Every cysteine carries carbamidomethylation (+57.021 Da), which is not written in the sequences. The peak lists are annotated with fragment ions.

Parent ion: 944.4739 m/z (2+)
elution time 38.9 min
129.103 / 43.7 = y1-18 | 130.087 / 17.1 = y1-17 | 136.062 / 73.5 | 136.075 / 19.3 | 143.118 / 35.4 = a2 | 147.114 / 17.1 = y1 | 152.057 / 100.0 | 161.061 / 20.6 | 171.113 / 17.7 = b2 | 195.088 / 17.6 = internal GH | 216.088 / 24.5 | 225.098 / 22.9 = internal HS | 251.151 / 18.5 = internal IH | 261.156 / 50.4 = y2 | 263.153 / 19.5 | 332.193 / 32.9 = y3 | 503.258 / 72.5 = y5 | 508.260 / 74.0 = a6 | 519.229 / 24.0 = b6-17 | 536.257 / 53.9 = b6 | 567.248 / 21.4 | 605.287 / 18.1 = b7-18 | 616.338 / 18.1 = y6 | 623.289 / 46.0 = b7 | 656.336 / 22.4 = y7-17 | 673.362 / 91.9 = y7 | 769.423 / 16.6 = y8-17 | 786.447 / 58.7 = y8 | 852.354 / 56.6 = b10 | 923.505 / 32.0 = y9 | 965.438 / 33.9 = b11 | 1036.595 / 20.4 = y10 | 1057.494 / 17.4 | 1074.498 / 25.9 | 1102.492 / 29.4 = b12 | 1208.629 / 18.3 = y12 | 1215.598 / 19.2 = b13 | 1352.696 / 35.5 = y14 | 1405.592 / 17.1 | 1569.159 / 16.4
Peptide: GLNGGHSGGDIHLGLGNANK
How sure: 0.99
Alternative assignments: none found
Modified residues: none
Elemental formula: C78H126N28O27
Share of listed intensity explained: 74%
Bond coverage: 13 of 19
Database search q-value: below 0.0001
Residues whose order the peaks leave open: G1-L2, N3-H6, G9-D10, G16-N17

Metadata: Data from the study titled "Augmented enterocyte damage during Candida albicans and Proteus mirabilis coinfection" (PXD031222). Species in the dataset: Candida albicans and Proteus mirabilis HI4320. Protease: trypsin. The data come from Q Exactive HF.